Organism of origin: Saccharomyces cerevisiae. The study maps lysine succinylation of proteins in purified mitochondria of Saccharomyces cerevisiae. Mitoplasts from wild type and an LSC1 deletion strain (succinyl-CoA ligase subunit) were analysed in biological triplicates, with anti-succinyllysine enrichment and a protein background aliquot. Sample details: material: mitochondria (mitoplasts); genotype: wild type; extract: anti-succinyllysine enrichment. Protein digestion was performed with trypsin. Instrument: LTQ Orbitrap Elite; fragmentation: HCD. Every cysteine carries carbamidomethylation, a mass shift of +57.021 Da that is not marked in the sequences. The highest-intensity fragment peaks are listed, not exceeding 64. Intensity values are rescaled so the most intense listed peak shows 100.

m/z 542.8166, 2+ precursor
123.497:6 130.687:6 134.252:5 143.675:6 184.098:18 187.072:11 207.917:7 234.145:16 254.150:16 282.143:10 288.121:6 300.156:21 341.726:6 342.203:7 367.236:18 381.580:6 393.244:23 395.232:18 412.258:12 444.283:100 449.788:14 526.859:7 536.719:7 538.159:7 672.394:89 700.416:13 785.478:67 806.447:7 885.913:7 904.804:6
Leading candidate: EGIIK(+100.02)PISK, probability 99%
Elemental formula: C49H85N11O16
Calculated mass: 1083.6176 Da
Explained intensity: 69%
Cleavages seen: 5 of 8
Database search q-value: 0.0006
Measured neutral mass: 1083.619 Da
Stretches of unproven order: E1-G2, P6-I7, S8-K9
Peak annotations:
444.283  y4
672.394  y5
785.478  y6
393.244  y6^2
300.156  b3
395.232  b4-H2O
234.145  y2
449.788  y7^2
187.072  b2
282.143  b3-H2O
342.203  int(IK(+100.02))